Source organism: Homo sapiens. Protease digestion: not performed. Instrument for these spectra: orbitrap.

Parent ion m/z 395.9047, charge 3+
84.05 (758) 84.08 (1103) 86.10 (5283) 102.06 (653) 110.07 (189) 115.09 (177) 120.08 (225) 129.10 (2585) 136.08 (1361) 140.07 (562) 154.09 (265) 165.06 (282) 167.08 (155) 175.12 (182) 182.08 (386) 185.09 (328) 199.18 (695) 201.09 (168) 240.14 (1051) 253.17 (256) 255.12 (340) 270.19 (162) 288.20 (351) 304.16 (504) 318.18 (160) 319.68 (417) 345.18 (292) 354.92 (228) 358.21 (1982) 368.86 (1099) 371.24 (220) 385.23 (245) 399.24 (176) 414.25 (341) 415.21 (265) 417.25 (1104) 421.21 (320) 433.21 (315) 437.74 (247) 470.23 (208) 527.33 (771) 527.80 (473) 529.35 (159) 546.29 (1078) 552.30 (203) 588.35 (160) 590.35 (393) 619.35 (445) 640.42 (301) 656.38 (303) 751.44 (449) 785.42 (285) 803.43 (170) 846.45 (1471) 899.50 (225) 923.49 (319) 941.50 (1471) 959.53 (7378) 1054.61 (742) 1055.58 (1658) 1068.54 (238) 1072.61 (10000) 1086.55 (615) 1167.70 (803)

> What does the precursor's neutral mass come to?
1184.692 Da, where the mass equals 3 times (m/z − 1.00728).

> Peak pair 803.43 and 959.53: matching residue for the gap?
The gap equals 156.10 and corresponds to arginine (R), which has a residue mass of 156.10.

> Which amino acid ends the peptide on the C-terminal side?
It is leucine or isoleucine (L/I).

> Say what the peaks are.
84.05 -> imm. E-H2O, 84.08 -> imm. K-NH3, 86.10 -> imm. L/I, 102.06 -> imm. E, 199.18 -> a2, 270.19 -> y2-H2O, 288.20 -> y2, 358.21 -> y8^3, 385.23 -> b6^2, 399.24 -> y3-H2O, 417.25 -> y3, 527.33 -> int LREK, 527.80 -> b8^2, 546.29 -> y4, 640.42 -> b5, 656.38 -> y5-H2O, 751.44 -> b6-H2O, 785.42 -> y6-H2O, 803.43 -> y6, 959.53 -> y7, 1054.61 -> b8, 1055.58 -> y8-NH3, 1072.61 -> y8

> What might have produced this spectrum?
LLREKEERI
Posterior probability: 98%
Not ruled out: n/a